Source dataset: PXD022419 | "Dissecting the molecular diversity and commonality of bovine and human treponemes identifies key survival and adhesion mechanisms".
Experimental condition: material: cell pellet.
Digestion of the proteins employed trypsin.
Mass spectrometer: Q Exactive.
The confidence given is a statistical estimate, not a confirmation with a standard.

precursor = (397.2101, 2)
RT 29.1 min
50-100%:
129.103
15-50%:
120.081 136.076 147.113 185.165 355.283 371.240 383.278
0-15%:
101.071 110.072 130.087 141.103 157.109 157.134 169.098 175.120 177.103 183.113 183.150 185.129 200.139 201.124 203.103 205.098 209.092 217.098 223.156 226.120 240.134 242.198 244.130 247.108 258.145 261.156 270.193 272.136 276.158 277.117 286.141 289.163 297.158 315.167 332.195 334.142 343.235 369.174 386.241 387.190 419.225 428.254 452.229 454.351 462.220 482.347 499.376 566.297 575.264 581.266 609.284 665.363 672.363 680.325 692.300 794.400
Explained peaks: y1 +K at 147.113; y2 +E at 276.158; y5 +GFE at 609.284; y6 +A at 680.325; b2 +IA at 185.129; y1-H2O at 129.103; y1-NH3 at 130.087; y2-H2O at 258.145; y3-H2O at 387.190; a2 at 157.134; int(GFE) at 334.142; imm(F) at 120.081
Peptide call: IAGFEEK
Reliability: 0.55